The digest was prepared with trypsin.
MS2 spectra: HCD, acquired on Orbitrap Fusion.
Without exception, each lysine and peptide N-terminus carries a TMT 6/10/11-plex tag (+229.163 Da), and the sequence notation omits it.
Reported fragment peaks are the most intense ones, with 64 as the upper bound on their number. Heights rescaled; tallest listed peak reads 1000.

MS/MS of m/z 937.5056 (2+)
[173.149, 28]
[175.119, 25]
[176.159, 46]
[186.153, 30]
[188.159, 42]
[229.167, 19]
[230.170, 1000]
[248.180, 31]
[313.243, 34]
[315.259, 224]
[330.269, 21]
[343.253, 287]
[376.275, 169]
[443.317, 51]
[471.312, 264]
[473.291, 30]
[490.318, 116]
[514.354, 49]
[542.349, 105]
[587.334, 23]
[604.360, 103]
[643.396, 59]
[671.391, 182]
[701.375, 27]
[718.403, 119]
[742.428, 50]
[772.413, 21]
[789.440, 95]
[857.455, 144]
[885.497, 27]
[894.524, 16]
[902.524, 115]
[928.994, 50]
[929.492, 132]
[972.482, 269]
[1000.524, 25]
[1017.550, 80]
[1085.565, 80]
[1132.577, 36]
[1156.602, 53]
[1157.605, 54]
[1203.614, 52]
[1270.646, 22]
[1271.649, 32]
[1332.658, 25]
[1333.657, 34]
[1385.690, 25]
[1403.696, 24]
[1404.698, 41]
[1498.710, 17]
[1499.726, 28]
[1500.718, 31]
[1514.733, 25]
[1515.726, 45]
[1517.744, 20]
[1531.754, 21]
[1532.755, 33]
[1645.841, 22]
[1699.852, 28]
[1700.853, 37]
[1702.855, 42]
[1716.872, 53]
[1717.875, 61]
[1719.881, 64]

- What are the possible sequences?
  1. IQAEADDLANNNK (very strong)

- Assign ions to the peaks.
  - 230.170: intact tag
- 343.253: b1
- 972.482: b7
- 471.312: b2
- 315.259: a1
- 671.391: b4
- 376.275: y1
- 857.455: b6
- 718.403: y4
- 490.318: y2
- 902.524: y6
- 542.349: b3
- 604.360: y3
- 789.440: y5
- 1085.565: b8
- 1017.550: y7
- 643.396: a4
- 1157.605: b9+i
- 1156.602: b9
- 1203.614: y9
- 443.317: a2
- 742.428: b5
- 928.994: precursor-NH3²⁺
- 514.354: a3
- 1515.726: y12-NH3+i
- 1132.577: y8
- 1333.657: y10+i
- 1532.755: y12+i
- 1271.649: b10+i
- 473.291: y2-NH3
- 701.375: y4-NH3
- 885.497: y6-NH3
- 1385.690: y11-H2O
- 1332.658: y10
- 1000.524: y7-NH3
- 1514.733: y12-NH3
- 1403.696: y11
- 587.334: y3-NH3
- 1270.646: b10
- 1531.754: y12
- 772.413: y5-NH3

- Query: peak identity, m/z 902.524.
  What appears at m/z 902.524 is y6, namely the last 6 residues (LANNNK), charge 1+.

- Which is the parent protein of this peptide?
  Laminin subunit beta-1 (LanB1, P11046), residues 1370 to 1382.

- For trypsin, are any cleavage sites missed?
  No missed sites.